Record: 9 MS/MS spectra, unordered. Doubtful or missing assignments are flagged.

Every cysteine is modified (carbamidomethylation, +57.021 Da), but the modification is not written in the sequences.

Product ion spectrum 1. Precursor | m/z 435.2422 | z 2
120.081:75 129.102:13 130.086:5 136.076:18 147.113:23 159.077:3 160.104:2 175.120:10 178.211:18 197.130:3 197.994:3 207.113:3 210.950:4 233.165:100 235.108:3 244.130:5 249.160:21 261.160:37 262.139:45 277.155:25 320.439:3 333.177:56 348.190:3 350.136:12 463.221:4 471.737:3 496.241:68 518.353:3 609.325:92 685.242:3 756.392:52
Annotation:
immonium F	120.081
y1-H2O	129.102
y1-NH3	130.086
immonium Y	136.076
y1	147.113
int. YA-CO	207.113
a2	233.165
int. YA	235.108
y2-H2O	244.130
int. LY-CO	249.160
b2	261.160
y2	262.139
int. LY	277.155
y3	333.177
int. LYA	348.190
int. YAD	350.136
int. LYAD	463.221
y4	496.241
y5	609.325
y6	756.392
Candidate: LFLYADK
Est. probability: 0.95
Monoisotopic mass: 868.4695 Da | Precursor neutral mass: 868.470 Da | Residues the ladder does not order: none

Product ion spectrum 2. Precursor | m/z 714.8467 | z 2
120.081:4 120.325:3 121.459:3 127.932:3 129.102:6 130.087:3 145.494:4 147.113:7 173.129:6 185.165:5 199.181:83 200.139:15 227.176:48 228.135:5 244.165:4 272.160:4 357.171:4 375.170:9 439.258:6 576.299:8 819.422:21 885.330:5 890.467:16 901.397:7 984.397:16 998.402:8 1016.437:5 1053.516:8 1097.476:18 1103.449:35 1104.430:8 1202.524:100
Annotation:
y1-H2O	129.102
y1-NH3	130.087
y1	147.113
a2	200.139
b2	228.135
b3	375.170
y5	576.299
y8	819.422
y9	890.467
y10	1053.516
Candidate: NIM(ox)YAGSVSDNIK isolated at M+1
Est. probability: 0.90
Monoisotopic mass: 1426.6762 Da | Precursor neutral mass: 1427.679 Da (M+1 peak) | Residues the ladder does not order: N1-I2, G6-V8, S9-I12

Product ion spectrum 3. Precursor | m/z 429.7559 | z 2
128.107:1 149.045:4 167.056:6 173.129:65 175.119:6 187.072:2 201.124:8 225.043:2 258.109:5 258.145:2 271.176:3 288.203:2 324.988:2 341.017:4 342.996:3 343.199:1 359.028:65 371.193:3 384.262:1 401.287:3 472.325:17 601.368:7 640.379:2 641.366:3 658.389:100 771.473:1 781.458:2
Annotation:
a2	173.129
y1	175.119
int. GE	187.072
b2	201.124
int. GEA	258.109
b3	258.145
y2-NH3	271.176
y2	288.203
int. LGEA	371.193
y3-NH3	384.262
y3	401.287
y4	472.325
y5	601.368
y6-H2O	640.379
y6-NH3	641.366
y6	658.389
y7	771.473
Candidate: SLGEALLR
Est. probability: 0.99
Monoisotopic mass: 857.4971 Da | Precursor neutral mass: 857.497 Da | Residues the ladder does not order: none

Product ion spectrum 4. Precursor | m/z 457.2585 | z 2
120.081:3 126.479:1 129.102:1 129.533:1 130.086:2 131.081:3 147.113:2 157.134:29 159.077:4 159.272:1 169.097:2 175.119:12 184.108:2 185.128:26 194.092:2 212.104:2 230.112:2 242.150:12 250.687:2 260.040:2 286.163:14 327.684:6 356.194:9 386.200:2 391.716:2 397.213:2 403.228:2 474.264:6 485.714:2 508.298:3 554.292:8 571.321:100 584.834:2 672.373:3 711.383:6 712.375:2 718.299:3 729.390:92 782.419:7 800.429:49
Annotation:
int. GT-CO	131.081
a2	157.134
int. GT	159.077
int. PA	169.097
y1	175.119
b2	185.128
int. AGT-H2O	212.104
int. AGT	230.112
b3	242.150
y5^2	286.163
y6-H2O^2	327.684
y7-H2O^2	356.194
y3-NH3	386.200
y8-H2O^2	391.716
y3	403.228
y4	474.264
y5-NH3	554.292
y5	571.321
y6	672.373
y7-H2O	711.383
y7	729.390
y8-H2O	782.419
y8	800.429
Candidate: LAGTPAVER
Est. probability: 0.99
Monoisotopic mass: 912.5029 Da | Precursor neutral mass: 912.502 Da | Residues the ladder does not order: V7-E8

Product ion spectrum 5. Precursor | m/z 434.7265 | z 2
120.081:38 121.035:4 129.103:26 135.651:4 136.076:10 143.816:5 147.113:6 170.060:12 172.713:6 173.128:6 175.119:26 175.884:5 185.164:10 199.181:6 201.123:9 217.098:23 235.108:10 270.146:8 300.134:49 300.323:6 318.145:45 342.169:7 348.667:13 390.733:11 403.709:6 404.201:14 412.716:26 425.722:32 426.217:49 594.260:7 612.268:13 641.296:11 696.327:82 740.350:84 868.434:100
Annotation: nothing assigned
Candidate: none found
Precursor neutral mass: 867.438 Da

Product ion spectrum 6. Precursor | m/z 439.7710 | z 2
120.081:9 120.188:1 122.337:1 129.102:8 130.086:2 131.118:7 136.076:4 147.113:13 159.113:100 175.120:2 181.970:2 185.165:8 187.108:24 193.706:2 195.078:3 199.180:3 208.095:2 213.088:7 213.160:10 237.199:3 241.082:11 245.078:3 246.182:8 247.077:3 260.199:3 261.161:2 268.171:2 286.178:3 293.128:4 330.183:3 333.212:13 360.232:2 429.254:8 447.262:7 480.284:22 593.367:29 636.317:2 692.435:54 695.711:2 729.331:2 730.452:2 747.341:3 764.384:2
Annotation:
immonium F	120.081
y1-H2O	129.102
y1-NH3	130.086
y1	147.113
a2	159.113
int. VL-CO	185.165
b2	187.108
int. VL	213.160
y2	246.182
int. LF	261.161
b3	286.178
y3	333.212
int. VLFS	447.262
y4	480.284
y5	593.367
y6	692.435
Candidate: SVVLFSVK
Est. probability: 0.95
Monoisotopic mass: 877.5273 Da | Precursor neutral mass: 877.527 Da | Residues the ladder does not order: S1-V2

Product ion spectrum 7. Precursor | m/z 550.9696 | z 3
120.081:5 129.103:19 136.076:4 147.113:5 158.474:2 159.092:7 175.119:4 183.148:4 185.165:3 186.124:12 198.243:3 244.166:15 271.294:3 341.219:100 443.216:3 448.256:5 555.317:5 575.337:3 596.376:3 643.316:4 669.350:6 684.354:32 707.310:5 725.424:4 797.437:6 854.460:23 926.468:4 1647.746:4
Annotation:
immonium W	159.092
y1	175.119
y11^2	684.354
y5	725.424
b8	797.437
y6	854.460
Candidate: GLLLSDTPEWKVHR
Est. probability: 0.65
Precursor neutral mass: 1649.887 Da

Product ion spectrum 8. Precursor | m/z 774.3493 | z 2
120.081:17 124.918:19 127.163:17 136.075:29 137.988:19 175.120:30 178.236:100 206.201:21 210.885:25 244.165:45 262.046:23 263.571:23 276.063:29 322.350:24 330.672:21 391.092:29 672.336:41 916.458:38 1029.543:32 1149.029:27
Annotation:
immonium Y	136.075
b2	276.063
b3	391.092
y5	672.336
y7	916.458
y8	1029.543
Candidate: CDDQLMIYQAYK
Est. probability: 0.90
Monoisotopic mass: 1546.6796 Da | Precursor neutral mass: 1546.684 Da | Residues the ladder does not order: C1-D2, M6-I7, Y8-K12

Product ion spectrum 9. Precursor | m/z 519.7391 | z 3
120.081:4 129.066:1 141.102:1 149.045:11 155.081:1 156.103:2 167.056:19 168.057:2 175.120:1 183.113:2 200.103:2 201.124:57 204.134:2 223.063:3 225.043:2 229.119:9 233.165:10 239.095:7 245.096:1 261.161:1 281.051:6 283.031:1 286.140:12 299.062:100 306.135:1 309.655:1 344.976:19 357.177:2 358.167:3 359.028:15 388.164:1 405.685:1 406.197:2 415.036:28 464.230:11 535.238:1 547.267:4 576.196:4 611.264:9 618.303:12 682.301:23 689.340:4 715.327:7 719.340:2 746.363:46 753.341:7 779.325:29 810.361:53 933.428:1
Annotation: nothing assigned
Candidate: none found
Precursor neutral mass: 1556.195 Da

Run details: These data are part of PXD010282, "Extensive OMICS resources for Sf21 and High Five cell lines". The study's record names Spodoptera frugiperda and Trichoplusia ni. Cell pellets lysed by sonication in RapiGest, reduced/alkylated, TCA precipitated, LysC/trypsin digested, HLB desalted, offline high-pH RP fractionation into 10 pooled fractions; nanoLC-MS/MS DDA HCD on Orbitrap Fusion Lumos. Protein digestion was performed with trypsin. The software merged each recognised isotope cluster into one peak at charge 1.